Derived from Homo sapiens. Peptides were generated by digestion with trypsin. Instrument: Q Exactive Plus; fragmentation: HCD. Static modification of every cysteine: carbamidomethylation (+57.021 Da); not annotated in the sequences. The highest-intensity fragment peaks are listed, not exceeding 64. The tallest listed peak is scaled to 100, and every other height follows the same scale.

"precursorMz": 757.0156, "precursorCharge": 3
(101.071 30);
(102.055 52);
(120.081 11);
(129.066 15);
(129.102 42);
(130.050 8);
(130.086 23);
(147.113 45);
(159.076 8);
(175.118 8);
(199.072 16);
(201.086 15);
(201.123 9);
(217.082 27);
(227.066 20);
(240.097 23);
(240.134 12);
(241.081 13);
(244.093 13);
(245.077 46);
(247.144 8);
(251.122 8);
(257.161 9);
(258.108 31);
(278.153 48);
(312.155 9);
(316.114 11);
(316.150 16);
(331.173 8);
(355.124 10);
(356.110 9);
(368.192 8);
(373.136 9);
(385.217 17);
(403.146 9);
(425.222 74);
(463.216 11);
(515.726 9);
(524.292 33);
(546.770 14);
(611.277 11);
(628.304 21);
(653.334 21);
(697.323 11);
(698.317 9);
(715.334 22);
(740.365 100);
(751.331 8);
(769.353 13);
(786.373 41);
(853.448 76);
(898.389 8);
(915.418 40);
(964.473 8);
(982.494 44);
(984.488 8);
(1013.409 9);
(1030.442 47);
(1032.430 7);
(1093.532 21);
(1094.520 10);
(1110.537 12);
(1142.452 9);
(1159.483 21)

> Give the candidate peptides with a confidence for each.
KQQNESAEDEQELSEVFMK (99%)

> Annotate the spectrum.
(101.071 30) [imm(Q)];
(102.055 52) [imm(E)];
(120.081 11) [b2-H2O 2+];
(129.066 15) [?];
(129.102 42) [y1-H2O];
(130.050 8) [?];
(130.086 23) [y1-NH3];
(147.113 45) [y1];
(159.076 8) [int. SA];
(175.118 8) [?];
(199.072 16) [int. ES-H2O];
(201.086 15) [int. AE];
(201.123 9) [int. LS];
(217.082 27) [int. ES];
(227.066 20) [int. ED-H2O];
(240.097 23) [int. EQ-H2O];
(240.134 12) [b2-NH3];
(241.081 13) [?];
(244.093 13) [int. NE];
(245.077 46) [int. ED];
(247.144 8) [int. VF];
(251.122 8) [?];
(257.161 9) [b2];
(258.108 31) [int. EQ];
(278.153 48) [y2];
(312.155 9) [?];
(316.114 11) [int. AED];
(316.150 16) [int. SEV];
(331.173 8) [?];
(355.124 10) [int. DEQ-H2O];
(356.110 9) [?];
(368.192 8) [b3-NH3];
(373.136 9) [int. DEQ];
(385.217 17) [b3];
(403.146 9) [int. SAED];
(425.222 74) [y3];
(463.216 11) [int. SEVF];
(515.726 9) [b9 2+];
(524.292 33) [y4];
(546.770 14) [y9-H2O 2+];
(611.277 11) [b5-NH3];
(628.304 21) [b5];
(653.334 21) [y5];
(697.323 11) [b6-H2O];
(698.317 9) [b6-NH3];
(715.334 22) [b6];
(740.365 100) [y6];
(751.331 8) [prec-NH3 3+];
(769.353 13) [b7-NH3];
(786.373 41) [b7];
(853.448 76) [y7];
(898.389 8) [b8-NH3];
(915.418 40) [b8];
(964.473 8) [y8-H2O];
(982.494 44) [y8];
(984.488 8) [?];
(1013.409 9) [b9-NH3];
(1030.442 47) [b9];
(1032.430 7) [?];
(1093.532 21) [y9-NH3];
(1094.520 10) [?];
(1110.537 12) [?];
(1142.452 9) [b10-NH3];
(1159.483 21) [b10]

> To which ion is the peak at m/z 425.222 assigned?
What appears at m/z 425.222 is y3, namely the last 3 residues (FMK), charge 1+.

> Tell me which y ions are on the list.
y1, y2, y3, y4, y5, y6, y7 and y8.

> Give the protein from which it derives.
DNA-directed RNA polymerase II subunit RPB4 (POLR2D, O15514), residues 45 to 63.